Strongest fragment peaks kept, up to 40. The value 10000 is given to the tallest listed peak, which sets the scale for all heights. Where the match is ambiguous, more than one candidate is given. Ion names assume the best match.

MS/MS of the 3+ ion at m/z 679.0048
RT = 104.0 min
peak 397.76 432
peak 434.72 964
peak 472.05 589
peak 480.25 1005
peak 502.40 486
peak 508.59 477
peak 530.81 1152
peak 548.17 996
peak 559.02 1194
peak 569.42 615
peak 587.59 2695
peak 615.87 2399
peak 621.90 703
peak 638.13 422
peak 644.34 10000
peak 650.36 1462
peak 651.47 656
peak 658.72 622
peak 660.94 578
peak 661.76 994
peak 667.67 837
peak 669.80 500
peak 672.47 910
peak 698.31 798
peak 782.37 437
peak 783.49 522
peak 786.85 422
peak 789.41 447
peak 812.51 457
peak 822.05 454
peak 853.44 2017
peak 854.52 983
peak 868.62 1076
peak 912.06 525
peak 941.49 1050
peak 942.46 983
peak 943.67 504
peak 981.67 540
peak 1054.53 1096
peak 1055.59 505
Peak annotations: y(7) = 853.44; b(9) = 1054.53; y(15)^2 = 868.62; b(8) = 941.49; y(9)^2 = 548.17; y(7) 13C = 854.52; b(6) = 698.31; b(5) = 569.42; y(8) = 981.67; y(13)^2 = 783.49; b(9) 13C = 1055.59; b(7) = 812.51; b(14)^2 = 822.05; y(6) = 782.37
Proposed sequence: C[Pyro-carbamidomethyl]RGLVENELKAMEEFVK [70%] or something unlisted [30%]
Observed mass: 2033.993 Da

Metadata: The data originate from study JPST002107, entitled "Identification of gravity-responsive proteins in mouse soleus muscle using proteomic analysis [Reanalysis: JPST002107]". Species of origin: Mus musculus. Proteins were digested with trypsin. Peptides were fragmented with CID and the spectra were recorded on LTQ Orbitrap Elite. Low-resolution MS/MS; allow 0.5 m/z on fragment masses.